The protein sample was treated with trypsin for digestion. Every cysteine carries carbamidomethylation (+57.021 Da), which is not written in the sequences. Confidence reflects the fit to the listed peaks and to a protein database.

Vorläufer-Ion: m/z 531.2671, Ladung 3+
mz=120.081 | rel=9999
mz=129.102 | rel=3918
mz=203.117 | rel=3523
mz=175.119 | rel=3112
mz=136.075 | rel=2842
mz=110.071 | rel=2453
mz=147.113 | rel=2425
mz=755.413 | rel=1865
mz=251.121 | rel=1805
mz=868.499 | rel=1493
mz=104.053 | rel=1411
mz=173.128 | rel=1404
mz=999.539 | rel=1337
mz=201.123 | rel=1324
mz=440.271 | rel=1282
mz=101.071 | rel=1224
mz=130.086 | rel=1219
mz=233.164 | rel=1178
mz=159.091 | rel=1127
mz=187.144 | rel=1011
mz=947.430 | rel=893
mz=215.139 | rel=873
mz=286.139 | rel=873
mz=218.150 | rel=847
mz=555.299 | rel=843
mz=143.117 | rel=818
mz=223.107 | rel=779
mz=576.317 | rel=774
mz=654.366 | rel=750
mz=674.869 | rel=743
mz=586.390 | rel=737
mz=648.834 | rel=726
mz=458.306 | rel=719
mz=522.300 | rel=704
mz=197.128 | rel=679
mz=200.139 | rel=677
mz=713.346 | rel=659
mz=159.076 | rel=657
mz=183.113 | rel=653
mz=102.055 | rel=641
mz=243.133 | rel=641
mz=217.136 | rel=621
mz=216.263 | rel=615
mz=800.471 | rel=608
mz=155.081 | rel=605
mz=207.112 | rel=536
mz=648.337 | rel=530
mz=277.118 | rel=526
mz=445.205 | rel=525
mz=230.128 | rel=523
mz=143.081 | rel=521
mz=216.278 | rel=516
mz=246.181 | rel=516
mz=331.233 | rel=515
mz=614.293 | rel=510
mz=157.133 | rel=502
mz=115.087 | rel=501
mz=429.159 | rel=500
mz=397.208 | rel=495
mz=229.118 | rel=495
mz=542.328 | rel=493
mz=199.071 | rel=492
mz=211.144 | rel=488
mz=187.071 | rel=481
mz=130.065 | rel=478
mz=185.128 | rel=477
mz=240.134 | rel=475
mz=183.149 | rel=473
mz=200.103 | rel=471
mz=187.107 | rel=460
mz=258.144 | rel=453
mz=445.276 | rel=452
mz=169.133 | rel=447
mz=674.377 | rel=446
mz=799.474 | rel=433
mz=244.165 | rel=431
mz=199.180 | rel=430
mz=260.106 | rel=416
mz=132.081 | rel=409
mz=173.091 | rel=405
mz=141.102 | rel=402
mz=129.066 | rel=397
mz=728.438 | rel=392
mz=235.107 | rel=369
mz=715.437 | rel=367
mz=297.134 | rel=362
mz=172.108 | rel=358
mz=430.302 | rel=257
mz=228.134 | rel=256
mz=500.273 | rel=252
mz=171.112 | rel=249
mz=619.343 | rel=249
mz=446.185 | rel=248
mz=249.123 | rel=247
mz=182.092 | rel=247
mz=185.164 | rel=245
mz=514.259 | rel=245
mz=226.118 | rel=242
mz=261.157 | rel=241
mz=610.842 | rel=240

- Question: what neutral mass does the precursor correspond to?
  The neutral mass is 1590.779 Da, from (m/z − 1.00728) × 3.

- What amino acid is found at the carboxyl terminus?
  R, that is, arginine.

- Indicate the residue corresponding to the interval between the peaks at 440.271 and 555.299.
  With a residue mass of 115.027, aspartate (D) matches the gap of 115.028.

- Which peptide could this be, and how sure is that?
  - FMQWMLTVDHKR 0.99

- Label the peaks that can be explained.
  175.12: y(1) | 440.27: y(3) | 555.30: y(4) | 654.37: y(5) | 755.41: y(6) | 868.50: y(7) | 999.54: y(8) | 500.27: y(8)++ | 648.34: y(10)-H2O++ | 648.83: y(10)-NH3++ | 251.12: a(2) | 446.19: int. MQW | 101.07: imm(Q) | 104.05: imm(M) | 110.07: imm(H) | 120.08: imm(F) | 159.09: imm(W)

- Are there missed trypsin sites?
  Total missed: 1 (after K11).

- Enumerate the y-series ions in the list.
  y1, y3, y4, y5, y6, y7 and y8.

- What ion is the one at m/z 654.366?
  The ion at m/z 654.366 is y(5), corresponding to the last 5 residues (VDHKR), charge 1+.

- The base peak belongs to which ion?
  That's imm(F) at m/z 120.081, in other words the immonium ion of phenylalanine.